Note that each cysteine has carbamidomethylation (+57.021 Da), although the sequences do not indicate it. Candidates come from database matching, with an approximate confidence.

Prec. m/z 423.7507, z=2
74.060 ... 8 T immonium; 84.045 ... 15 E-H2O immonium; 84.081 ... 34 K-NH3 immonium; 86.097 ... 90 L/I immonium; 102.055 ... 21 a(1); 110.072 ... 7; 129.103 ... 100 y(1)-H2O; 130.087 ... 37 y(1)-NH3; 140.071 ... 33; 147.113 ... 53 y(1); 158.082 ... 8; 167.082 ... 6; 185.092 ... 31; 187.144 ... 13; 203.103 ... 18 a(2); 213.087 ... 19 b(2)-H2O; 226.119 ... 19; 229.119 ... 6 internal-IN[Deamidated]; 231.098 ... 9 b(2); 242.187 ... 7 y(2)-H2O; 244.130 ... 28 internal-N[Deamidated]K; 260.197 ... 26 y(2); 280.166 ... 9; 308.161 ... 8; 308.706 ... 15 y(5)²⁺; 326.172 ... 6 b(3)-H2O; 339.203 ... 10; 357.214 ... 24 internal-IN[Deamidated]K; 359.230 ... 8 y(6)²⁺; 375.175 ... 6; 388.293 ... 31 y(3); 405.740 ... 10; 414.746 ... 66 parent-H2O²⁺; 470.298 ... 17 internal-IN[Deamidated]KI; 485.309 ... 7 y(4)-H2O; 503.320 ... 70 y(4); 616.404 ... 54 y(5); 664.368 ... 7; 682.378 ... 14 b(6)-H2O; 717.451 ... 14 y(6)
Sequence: ETIN[Deamidated]KIK (near certain)
Modifications: deamidation on N4; Precursor mass error: +1.2 ppm; Explained intensity: 83%; Cleavages seen: 6 of 6

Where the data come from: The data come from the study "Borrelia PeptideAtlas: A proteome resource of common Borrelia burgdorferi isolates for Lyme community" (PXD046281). Sample source (organism): Borreliella burgdorferi. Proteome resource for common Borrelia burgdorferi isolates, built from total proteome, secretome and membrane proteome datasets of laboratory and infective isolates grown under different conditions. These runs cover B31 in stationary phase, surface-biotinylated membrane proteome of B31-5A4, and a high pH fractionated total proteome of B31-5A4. Experimental condition: run type: fraction series; strain: B31-5A4; extract: total proteome, high pH reversed-phase fractionation; fraction: fraction 7.